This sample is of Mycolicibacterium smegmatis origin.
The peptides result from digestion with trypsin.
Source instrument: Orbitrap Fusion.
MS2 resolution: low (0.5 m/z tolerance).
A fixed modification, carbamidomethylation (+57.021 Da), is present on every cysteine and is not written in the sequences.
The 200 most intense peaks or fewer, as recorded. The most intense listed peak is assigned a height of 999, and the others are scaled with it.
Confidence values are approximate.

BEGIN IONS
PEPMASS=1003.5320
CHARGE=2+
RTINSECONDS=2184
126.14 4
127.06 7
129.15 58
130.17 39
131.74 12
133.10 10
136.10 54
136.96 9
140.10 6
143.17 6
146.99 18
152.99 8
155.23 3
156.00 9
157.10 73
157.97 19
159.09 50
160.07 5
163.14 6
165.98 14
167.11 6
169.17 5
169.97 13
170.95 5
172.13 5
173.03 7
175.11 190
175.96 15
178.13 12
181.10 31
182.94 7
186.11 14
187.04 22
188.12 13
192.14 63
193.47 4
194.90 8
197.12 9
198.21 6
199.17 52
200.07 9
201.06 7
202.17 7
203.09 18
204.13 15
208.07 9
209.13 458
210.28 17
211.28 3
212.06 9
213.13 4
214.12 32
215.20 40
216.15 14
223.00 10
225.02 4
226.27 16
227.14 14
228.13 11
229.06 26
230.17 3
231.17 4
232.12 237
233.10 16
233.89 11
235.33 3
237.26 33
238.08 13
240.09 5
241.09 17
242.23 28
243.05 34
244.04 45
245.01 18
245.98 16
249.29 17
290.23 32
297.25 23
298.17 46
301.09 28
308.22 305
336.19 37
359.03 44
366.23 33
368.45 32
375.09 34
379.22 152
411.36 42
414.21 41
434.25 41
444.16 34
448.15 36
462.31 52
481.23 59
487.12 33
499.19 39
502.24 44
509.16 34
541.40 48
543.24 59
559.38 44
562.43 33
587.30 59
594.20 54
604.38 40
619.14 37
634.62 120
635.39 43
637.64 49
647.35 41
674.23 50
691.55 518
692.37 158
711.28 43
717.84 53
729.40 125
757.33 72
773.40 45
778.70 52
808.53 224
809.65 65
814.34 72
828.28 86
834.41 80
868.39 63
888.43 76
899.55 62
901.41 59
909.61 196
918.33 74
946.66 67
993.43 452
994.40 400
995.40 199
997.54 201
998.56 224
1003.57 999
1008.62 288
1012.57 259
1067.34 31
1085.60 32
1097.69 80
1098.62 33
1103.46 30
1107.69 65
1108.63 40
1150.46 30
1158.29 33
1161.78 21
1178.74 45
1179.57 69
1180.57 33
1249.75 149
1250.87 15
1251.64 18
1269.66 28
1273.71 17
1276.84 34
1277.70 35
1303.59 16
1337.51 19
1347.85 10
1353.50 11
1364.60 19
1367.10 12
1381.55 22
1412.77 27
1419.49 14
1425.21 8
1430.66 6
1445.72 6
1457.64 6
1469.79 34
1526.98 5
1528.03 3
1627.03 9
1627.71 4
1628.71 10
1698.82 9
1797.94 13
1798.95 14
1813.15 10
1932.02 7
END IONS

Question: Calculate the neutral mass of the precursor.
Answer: M = (m/z − 1.00728) × 2 = 2005.049 Da.

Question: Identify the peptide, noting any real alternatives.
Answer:
1. AHVATGGYAAVVTPGIGTAHR [almost certain, 99%]

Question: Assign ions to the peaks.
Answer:
mz,ion
209.13,b2+
308.22,b3+
1008.62,y10+
808.53,y8+
998.56,b11+
909.61,y9+
175.11,y1+
379.22,b4+
1249.75,y13+
729.40,a8+
1097.69,b12+
157.10,y1-H2O+
814.34,y17++
757.33,b8+
809.65,y8+ M+1
1107.69,y11+
192.14,b2-NH3+
136.10,imm. Y
594.20,b7+
462.31,b5-H2O+
541.40,y5+
1178.74,y12+
1108.63,y11+ M+1
1277.70,b14-H2O+
1469.79,y15+
366.23,y3-NH3+
1098.62,b12+ M+1
290.23,b3-H2O+
181.10,a2+
1412.77,y14+
1250.87,y13+ M+1
1798.95,y19+ M+1
1797.94,y19+

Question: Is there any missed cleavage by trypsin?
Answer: None were missed.

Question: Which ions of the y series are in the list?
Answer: y1, y5, y8, y9, y10, y11, y12, y13, y14, y15, y17 and y19.